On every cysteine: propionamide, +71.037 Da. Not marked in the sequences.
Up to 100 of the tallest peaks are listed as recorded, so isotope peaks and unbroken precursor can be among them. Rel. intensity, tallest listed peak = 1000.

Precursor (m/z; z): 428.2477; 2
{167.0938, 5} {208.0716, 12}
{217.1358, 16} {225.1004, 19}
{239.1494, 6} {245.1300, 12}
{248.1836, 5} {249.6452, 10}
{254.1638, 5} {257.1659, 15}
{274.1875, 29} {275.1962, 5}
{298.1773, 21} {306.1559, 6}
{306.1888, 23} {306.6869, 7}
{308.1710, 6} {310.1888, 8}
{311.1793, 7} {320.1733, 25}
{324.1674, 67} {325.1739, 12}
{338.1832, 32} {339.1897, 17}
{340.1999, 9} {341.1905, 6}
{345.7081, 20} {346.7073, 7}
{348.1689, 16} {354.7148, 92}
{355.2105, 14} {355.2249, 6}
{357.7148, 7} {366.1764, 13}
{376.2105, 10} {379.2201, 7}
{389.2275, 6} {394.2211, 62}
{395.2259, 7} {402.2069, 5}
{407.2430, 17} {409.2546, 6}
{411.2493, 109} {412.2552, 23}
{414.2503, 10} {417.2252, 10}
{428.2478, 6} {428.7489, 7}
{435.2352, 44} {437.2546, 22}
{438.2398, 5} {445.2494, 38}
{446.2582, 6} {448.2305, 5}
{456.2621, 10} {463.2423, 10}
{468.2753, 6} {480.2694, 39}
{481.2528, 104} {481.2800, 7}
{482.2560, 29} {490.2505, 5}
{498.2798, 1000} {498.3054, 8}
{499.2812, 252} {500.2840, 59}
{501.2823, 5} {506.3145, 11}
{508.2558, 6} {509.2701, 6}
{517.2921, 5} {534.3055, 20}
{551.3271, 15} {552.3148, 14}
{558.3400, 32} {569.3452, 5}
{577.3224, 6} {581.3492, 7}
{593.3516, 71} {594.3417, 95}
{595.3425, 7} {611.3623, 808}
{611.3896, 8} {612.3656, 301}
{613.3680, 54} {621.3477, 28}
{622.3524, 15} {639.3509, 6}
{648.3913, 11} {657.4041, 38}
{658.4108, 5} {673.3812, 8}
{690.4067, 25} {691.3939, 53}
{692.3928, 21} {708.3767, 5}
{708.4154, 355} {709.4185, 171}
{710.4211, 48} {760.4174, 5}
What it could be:
#1 FPISHVR (confident, 99%)
Modified residues: none
Formula: C40H62N12O9
Monoisotopic mass: 854.4763 Da
Precursor error: +5.3 ppm
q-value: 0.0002
Specificity: one end was not made by the enzyme
Fragment assignments:
mz,ion
217.14,a2
225.10,internal SH
245.13,b2
249.65,y4^2
257.17,y2-17
274.19,y2
298.18,internal PIS
306.16,internal SHV-18
306.19,y5^2
320.17,internal ISH-18
324.17,internal SHV
325.17,internal SHV M+1
338.18,internal ISH
339.19,internal ISH M+1
340.20,b3-18
341.19,b6^2
345.71,y6-18^2
354.71,y6^2
394.22,y3-17
395.23,y3-17 M+1
411.25,y3
412.26,y3 M+1
428.25,parent^2
428.75,parent^2 M+1
435.24,internal PISH
437.25,internal ISHV
445.25,b4
480.27,y4-18
481.25,y4-17
482.26,y4-17 M+1
498.28,y4
499.28,y4 M+1
500.28,y4 M+2
501.28,y4 M+3
534.31,internal PISHV
593.35,y5-18
594.34,y5-17
595.34,y5-17 M+1
611.36,y5
612.37,y5 M+1
613.37,y5 M+2
690.41,y6-18
691.39,y6-17
692.39,y6-17 M+1
708.42,y6
709.42,y6 M+1
710.42,y6 M+2

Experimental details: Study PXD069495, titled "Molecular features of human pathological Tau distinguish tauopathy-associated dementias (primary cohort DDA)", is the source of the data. Taxonomy: Homo sapiens. Digest: trypsin. Measurements were performed with timsTOF Pro as the instrument.